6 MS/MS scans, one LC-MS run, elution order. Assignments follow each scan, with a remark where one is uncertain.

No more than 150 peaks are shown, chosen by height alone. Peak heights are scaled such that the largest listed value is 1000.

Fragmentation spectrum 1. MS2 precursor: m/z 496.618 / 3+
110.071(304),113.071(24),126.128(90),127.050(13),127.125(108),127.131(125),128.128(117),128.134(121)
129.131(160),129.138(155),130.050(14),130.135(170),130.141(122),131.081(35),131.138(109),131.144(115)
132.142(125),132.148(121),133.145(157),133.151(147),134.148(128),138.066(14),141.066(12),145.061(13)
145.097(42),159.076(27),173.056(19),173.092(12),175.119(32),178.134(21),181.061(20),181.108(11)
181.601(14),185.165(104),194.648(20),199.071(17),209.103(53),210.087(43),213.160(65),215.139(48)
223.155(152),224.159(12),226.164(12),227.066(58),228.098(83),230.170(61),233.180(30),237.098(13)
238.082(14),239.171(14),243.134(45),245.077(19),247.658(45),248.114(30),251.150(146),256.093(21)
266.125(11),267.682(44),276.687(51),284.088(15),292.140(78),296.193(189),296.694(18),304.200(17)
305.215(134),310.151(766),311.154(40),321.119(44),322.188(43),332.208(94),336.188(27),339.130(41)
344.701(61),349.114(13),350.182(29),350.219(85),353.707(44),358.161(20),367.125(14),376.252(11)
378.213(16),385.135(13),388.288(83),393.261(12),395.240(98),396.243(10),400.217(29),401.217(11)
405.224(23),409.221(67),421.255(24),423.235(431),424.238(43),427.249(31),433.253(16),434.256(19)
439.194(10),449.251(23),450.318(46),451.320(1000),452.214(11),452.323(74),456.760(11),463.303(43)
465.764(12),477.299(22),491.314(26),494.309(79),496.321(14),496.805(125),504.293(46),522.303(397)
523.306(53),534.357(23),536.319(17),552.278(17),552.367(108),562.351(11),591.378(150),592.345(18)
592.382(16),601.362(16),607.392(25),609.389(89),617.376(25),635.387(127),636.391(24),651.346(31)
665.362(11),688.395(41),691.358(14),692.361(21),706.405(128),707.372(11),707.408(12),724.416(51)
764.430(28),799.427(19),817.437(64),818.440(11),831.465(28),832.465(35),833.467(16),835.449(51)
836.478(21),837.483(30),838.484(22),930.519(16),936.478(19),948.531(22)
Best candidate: TAHIVLEDGTK(+304.21)
Chance of being right: 0.99
Alternatives: n/a
Calculated monoisotopic mass: 1486.8316 Da; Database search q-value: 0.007
Explained peaks:
y1 451.320
b3 310.151
b4 423.235
b5 522.303
imm(H) 110.071
y3-H2O++ 296.193
tag reporter 130.135
tag reporter 129.131
tag reporter 133.145
tag reporter 129.138
internal HI-CO 223.155
y3-H2O 591.378
tag reporter 133.151
internal HI 251.150
tag ion 305.215
tag reporter 134.148
y4-H2O 706.405
b6 635.387
tag reporter 127.131
tag reporter 132.142
tag reporter 130.141
tag reporter 132.148
tag reporter 128.134
tag reporter 128.128
tag reporter 131.144
tag reporter 131.138
y2 552.367
tag reporter 127.125
internal IV-CO 185.165
a4 395.240
tag reporter 126.128
y3 609.389
internal HIV 350.219
a5 494.309
b3-H2O 292.140
y1 13C 452.323
internal IV 213.160
internal ED-H2O 227.066
internal AH 209.103
b5 13C 523.306
y5-H2O 835.449
y4 724.416
y2++ 276.687
internal LE-CO 215.139
b5-H2O 504.293
internal LE 243.134
y2-H2O++ 267.682
y4-H2O++ 353.707
b4 13C 424.238
internal AHI 322.188
internal HIVL 463.303
a2 145.097
b3 13C 311.154
internal GT-CO 131.081
b7 764.430
internal GT 159.076
a6 607.392
b6-H2O 617.376
internal AHIV 421.255
b6 13C 636.391
y2-H2O 534.357
b4-H2O 405.224
y6-H2O 948.531
internal LED 358.161
internal DG 173.056
b9 936.478
internal ED 245.077
y3-H2O++ 13C 296.694
y3-H2O 13C 592.382
internal DG-CO 145.061
internal GT-H2O 141.066
internal HI-CO 13C 224.159
y1++ 226.164
b2 173.092
y4-H2O 13C 707.408
internal AH-CO 181.108
a4 13C 396.243

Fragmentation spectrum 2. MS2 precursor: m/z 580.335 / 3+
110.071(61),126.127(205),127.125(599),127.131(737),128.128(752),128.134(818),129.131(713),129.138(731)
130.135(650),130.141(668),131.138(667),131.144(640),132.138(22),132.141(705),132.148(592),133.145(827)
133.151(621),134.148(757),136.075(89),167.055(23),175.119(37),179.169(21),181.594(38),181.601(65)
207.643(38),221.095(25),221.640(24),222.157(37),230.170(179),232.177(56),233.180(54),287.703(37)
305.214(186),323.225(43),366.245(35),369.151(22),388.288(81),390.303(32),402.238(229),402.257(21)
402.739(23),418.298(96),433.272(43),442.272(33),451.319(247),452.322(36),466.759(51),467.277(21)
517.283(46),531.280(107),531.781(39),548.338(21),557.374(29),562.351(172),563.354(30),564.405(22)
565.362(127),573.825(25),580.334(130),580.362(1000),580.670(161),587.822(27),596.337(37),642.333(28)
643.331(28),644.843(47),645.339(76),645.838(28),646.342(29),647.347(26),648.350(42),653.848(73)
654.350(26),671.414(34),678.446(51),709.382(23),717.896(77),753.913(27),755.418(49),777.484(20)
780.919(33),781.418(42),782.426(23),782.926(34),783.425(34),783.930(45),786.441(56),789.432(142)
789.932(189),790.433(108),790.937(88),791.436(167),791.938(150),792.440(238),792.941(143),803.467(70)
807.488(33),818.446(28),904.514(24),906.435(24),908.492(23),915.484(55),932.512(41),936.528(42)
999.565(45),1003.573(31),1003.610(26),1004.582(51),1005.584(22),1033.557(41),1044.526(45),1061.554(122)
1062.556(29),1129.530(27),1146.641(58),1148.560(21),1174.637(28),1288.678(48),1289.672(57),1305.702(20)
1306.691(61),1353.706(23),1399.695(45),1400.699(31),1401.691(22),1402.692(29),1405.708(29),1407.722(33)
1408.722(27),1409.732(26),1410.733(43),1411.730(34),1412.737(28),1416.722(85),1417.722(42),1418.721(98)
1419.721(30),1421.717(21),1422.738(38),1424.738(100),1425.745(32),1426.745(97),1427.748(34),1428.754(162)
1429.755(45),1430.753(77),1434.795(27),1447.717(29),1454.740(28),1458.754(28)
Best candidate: (+304.21)-IRNDEELNK(+304.21)
Chance of being right: 0.99
Alternatives: n/a
Calculated monoisotopic mass: 1737.9870 Da; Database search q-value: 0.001
Explained peaks:
tag reporter 133.145
tag reporter 128.134
tag reporter 134.148
tag reporter 128.128
tag reporter 127.131
tag reporter 129.138
tag reporter 129.131
tag reporter 132.141
tag reporter 130.141
tag reporter 131.138
tag reporter 130.135
tag reporter 131.144
tag reporter 133.151
tag reporter 127.125
tag reporter 132.148
y1 451.319
b4++ 402.238
tag reporter 126.127
tag ion 305.214
p+++ 13C 580.670
p+++ 580.334
y2 565.362
b6 1061.554
b6++ 531.280
b1 418.298
b4 803.467
a7 1146.641
b8 13C 1289.672
b4-NH3 786.441
b5-NH3 915.484
y3 678.446
b5++ 466.759
b8 1288.678
b8++ 644.843
b6-NH3 1044.526
y5 936.528
b5 932.512
a6 1033.557
b6++ 13C 531.781
b2++ 287.703
y1 13C 452.322
b3-NH3 671.414
y4 807.488
a1 390.303
b6 13C 1062.556
b2-NH3 557.374
b7 1174.637
b7++ 587.822
a5 904.514
b4++ 13C 402.739
tag reporter 132.138
y2-NH3 548.338

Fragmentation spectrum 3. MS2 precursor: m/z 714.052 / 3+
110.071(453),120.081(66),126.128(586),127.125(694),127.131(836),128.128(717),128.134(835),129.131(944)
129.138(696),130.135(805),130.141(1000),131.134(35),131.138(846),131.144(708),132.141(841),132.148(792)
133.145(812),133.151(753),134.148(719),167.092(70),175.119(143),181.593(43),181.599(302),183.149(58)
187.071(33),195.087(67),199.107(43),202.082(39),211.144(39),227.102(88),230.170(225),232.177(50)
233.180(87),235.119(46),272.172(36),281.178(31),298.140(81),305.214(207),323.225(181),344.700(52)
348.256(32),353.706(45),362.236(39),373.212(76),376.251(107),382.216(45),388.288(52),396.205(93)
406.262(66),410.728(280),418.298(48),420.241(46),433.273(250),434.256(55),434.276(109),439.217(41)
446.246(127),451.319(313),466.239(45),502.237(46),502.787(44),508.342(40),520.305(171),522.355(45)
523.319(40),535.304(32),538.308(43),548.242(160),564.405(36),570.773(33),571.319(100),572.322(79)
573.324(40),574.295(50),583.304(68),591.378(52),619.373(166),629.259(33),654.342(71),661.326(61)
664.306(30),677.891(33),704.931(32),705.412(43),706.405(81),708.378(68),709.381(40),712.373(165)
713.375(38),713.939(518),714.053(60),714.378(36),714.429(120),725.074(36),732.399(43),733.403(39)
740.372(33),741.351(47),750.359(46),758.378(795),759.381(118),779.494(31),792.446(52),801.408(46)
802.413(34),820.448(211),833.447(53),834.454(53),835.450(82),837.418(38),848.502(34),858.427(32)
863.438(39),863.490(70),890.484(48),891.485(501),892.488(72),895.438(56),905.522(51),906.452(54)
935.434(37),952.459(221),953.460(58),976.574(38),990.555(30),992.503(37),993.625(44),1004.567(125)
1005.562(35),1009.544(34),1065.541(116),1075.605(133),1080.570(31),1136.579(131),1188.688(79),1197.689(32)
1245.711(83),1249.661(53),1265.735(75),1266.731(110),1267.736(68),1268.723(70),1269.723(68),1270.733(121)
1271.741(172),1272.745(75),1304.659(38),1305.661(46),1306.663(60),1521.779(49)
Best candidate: (+304.21)-TNVSGGAIALGHPLGGS(+27.99)GSR
Chance of being right: 0.45
Alternatives: (+304.21)-TNVSGGAIALGHPLGGSGS(+27.99)R (0.45)
Positional isomers that this scan does not fully resolve.
Explained peaks (first sequence):
tag reporter 130.141
tag reporter 129.131
tag reporter 131.138
tag reporter 132.141
tag reporter 127.131
tag reporter 128.134
tag reporter 133.145
tag reporter 130.135
y8 758.378
tag reporter 132.148
tag reporter 133.151
tag reporter 134.148
tag reporter 128.128
tag reporter 131.144
tag reporter 129.138
tag reporter 127.125
tag reporter 126.128
b7 891.485
imm(H) 110.071
y10 952.459
b6 820.448
tag ion 305.214
b2 520.305
b3 619.373
y6 548.242
y1 175.119
b9 1075.605
y12 1136.579
b8 1004.567
y8 13C 759.381
y11 1065.541
b11 1245.711
b4 706.405
b10 1188.688
b7 13C 892.488
a7 863.490
internal GH-CO 167.092
p-NH3+++ 708.378
internal GH 195.087
b1 406.262
y7 661.326
p+++ 714.053
y10 13C 953.460
internal PL-CO 183.149
y9 895.438
y13 1249.661
a3 591.378
y17 1521.779
y8-NH3 741.351
internal HP 235.119
y9-H2O++ 439.217
internal PL 211.144
internal SGG 202.082
a8 976.574
y10-NH3 935.434
tag reporter 131.134
b8 13C 1005.562
y8-H2O 740.372

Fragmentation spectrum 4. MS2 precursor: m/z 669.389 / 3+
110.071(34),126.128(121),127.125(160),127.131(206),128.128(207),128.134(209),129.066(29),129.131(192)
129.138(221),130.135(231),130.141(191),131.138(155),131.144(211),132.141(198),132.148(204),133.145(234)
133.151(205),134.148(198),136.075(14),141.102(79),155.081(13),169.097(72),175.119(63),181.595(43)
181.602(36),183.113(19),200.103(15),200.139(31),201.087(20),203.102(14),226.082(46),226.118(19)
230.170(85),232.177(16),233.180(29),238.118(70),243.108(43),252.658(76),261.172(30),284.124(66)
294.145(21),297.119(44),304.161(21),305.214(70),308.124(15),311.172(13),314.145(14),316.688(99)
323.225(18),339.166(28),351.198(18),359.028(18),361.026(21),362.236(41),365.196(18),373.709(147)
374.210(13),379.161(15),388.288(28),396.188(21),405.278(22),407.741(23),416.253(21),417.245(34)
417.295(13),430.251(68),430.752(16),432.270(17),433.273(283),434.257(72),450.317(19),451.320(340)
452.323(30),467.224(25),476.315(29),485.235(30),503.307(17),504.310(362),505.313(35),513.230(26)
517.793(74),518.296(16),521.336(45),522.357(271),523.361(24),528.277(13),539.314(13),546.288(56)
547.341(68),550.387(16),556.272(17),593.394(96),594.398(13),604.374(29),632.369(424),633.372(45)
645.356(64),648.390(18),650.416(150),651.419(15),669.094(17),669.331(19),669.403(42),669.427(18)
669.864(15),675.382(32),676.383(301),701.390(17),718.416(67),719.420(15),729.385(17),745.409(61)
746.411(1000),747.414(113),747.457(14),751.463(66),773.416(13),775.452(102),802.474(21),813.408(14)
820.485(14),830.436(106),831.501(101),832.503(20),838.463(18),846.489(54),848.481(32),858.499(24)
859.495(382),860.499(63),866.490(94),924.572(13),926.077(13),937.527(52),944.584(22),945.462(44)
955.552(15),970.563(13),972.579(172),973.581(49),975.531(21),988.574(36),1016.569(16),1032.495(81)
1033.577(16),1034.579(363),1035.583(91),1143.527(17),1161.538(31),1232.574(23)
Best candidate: (+304.21)-GAAQNIIPAS(+27.99)TGAAK(+304.21)
Chance of being right: 0.90
Alternatives: n/a
Calculated monoisotopic mass: 2005.1453 Da; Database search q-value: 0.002
Explained peaks:
b5 746.411
b4 632.369
b6 859.495
y8 1034.579
b3 504.310
y1 451.320
b2 433.273
y2 522.357
tag reporter 133.145
tag reporter 130.135
tag reporter 129.138
tag reporter 131.144
tag reporter 128.134
tag reporter 128.128
tag reporter 127.131
tag reporter 133.151
tag reporter 132.148
tag reporter 134.148
tag reporter 132.141
tag reporter 129.131
tag reporter 130.141
b7 972.579
tag reporter 127.125
tag reporter 131.138
y4 650.416
tag reporter 126.128
b5 13C 747.414
a6 831.501
y3 593.394
y6 866.490
y8 13C 1035.583
internal PA-CO 141.102
y8++ 517.793
internal PA 169.097
tag ion 305.214
a5 718.416
internal PAS(+27.99) 284.124
y5 751.463
b6 13C 860.499
y7 937.527
b7 13C 973.581
b4 13C 633.372
internal QN 243.108
b1 362.236
b3 13C 505.313
y6-H2O 848.481
y1 13C 452.323
internal GA 129.066
a3 476.315
a4 604.374
internal PAS(+27.99)TGA 513.230
y2 13C 523.361
a2 405.278
a7 944.584
a6 13C 832.503
b5-NH3 729.385
y8++ 13C 518.296
y8-H2O 1016.569
y4 13C 651.419
a5 13C 719.420
internal AQ 200.103
b7-NH3 955.552
internal AQN 314.145
y3 13C 594.398

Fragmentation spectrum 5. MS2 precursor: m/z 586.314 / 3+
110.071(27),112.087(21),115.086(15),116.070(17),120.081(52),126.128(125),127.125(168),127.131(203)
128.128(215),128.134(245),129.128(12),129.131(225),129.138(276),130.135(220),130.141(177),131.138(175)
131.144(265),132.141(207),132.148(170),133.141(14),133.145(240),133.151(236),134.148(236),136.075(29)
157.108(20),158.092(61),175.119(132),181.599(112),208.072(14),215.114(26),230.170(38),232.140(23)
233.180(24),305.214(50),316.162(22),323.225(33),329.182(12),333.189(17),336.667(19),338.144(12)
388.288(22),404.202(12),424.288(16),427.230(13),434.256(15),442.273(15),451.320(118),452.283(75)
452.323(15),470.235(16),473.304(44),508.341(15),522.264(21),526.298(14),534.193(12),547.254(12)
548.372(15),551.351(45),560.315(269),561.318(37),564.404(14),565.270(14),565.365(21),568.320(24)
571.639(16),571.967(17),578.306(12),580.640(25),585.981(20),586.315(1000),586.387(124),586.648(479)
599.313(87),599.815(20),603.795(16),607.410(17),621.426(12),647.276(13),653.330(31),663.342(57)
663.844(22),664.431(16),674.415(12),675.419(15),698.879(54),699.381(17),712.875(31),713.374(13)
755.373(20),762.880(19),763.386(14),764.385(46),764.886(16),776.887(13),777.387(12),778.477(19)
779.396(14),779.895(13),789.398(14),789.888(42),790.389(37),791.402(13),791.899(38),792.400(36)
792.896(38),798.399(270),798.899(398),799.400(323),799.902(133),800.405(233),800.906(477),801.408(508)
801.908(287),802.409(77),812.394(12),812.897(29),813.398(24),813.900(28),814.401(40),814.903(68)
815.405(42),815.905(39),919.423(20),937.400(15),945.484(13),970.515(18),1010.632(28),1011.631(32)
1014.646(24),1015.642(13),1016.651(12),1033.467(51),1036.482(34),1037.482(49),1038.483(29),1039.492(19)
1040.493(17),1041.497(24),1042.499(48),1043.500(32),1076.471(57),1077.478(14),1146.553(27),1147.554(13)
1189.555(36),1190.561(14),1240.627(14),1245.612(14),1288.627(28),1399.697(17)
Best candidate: (+304.21)-FVIGGPQGDAGVTGR + a sodium ion in place of a proton (+21.982 Da) (site open)
Chance of being right: 0.90
Alternatives: n/a
Explained peaks:
p+++ 586.315
p+++ 13C 586.648
tag reporter 129.138
y6 560.315
tag reporter 131.144
tag reporter 128.134
tag reporter 133.145
tag reporter 134.148
tag reporter 133.151
tag reporter 129.131
tag reporter 130.135
tag reporter 128.128
tag reporter 132.141
tag reporter 127.131
tag reporter 130.141
tag reporter 131.138
tag reporter 132.148
tag reporter 127.125
y1 175.119
tag reporter 126.128
b1 452.283
y1-NH3 158.092
y12-NH3 1076.471
imm(F) 120.081
tag ion 305.214
b2 551.351
y6 13C 561.318
y13-NH3 1189.555
y11 1036.482
y14++ 653.330
y14-NH3 1288.627
y2-NH3 215.114
p-NH3+++ 580.640
y2 232.140
y3-NH3 316.162
imm(R-NH3) 112.087
y1-H2O 157.108
b5 778.477
y3 333.189
b3 664.431
a1 424.288
y13++ 603.795
y12-NH3 13C 1077.478
y13-NH3 13C 1190.561
tag reporter 133.141
y12++ 547.254
tag reporter 129.128
internal AGVT 329.182

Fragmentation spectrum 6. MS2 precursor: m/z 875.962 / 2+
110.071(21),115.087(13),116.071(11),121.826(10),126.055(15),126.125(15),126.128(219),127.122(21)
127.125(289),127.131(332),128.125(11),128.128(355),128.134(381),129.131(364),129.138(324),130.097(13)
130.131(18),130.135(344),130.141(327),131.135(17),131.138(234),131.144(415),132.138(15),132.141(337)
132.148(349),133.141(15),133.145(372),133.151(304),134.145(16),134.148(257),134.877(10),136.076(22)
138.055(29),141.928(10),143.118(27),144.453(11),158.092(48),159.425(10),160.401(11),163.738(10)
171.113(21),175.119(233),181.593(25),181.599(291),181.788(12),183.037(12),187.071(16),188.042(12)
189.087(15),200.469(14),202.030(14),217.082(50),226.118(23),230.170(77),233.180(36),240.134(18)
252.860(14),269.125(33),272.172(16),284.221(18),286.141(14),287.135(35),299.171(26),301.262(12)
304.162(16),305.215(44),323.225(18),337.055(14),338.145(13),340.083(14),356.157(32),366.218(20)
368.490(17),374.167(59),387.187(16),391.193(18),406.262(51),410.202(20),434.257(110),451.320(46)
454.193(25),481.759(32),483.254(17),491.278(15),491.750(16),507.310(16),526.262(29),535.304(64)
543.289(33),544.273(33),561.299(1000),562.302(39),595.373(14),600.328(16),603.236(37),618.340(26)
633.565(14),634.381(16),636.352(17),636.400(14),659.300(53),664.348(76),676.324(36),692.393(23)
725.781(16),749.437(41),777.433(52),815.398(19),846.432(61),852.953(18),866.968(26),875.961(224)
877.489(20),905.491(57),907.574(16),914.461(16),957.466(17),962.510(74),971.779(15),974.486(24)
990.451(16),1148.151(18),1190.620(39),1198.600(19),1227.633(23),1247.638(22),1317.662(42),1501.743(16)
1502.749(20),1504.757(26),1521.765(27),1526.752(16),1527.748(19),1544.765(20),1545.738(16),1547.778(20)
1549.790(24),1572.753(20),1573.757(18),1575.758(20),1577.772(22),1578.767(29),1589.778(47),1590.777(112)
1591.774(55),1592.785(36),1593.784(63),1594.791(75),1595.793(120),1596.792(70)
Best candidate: (+304.21)-ETT(+27.99)IQGLDGLSER
Chance of being right: 0.70
Alternatives: n/a
Explained peaks:
y5 561.299
tag reporter 131.144
tag reporter 128.134
tag reporter 133.145
tag reporter 129.131
tag reporter 128.128
tag reporter 132.148
tag reporter 130.135
tag reporter 132.141
tag reporter 127.131
tag reporter 130.141
tag reporter 129.138
tag reporter 133.151
tag reporter 127.125
tag reporter 134.148
tag reporter 131.138
y1 175.119
p++ 875.961
tag reporter 126.128
b1 434.257
b3 664.348
b6 962.510
b2 535.304
y8 846.432
y3-NH3 374.167
b5 905.491
y6-NH3 659.300
b4 777.433
a1 406.262
internal SE 217.082
y1-NH3 158.092
tag ion 305.215
y12 1317.662
a4 749.437
b8 1190.620
y5 13C 562.302
y6 676.324
y2-NH3 287.135
y5-H2O 543.289
y5-NH3 544.273
internal GL-CO 143.118
internal IQG 299.171
y9 974.486
b9 1247.638
tag reporter 127.122
internal GL 171.113
a5 877.489
y11-H2O 1198.600
tag reporter 130.131
y3 391.193
y9-NH3 957.466
tag reporter 131.135
a3 636.352
a2 507.310
internal GLSE 387.187
y2 304.162
tag reporter 134.145
internal SE-CO 189.087
tag reporter 133.141
tag reporter 126.125
tag reporter 132.138
internal GLD 286.141
tag reporter 128.125

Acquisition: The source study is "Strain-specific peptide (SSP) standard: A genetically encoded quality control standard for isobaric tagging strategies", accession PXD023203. Biological source: Mus musculus. The digest was prepared with trypsin. Fragmentation was carried out by HCD, with Orbitrap Eclipse as the instrument.